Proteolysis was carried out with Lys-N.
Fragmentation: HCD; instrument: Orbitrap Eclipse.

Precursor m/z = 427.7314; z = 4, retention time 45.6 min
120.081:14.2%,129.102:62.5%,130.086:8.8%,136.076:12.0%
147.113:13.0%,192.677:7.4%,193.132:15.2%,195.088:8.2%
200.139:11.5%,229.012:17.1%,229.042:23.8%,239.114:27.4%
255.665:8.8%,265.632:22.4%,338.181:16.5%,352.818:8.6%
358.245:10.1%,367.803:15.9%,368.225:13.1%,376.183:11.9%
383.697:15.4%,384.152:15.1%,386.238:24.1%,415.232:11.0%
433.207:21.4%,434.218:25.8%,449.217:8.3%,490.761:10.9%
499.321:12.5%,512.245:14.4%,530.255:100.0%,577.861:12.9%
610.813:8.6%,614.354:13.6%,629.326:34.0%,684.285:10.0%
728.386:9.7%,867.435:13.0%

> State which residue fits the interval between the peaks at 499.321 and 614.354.
Peak-to-peak difference 115.033; matches aspartate (D), residue mass 115.027.

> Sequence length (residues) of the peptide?
Length: 17 residues.

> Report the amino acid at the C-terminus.
The residue is lysine (K).

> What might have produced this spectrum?
* KIGSLDNITHVPGGGN(deam)K (0.98)

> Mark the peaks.
129.102 [y1-H2O+], 130.086 [y1-NH3+], 147.113 [y1+], 239.114 [TH internal], 265.632 [y6++], 338.181 [THV internal], 358.245 [a4+], 368.225 [b4-H2O+], 376.183 [y4+], 383.697 [y8++], 384.152 [PGGGN(deam) internal], 386.238 [b4+], 433.207 [y5+], 434.218 [y9++], 490.761 [y10++], 499.321 [b5+], 530.255 [y6+], 614.354 [b6+], 629.326 [y7+], 728.386 [b7+], 867.435 [y9+]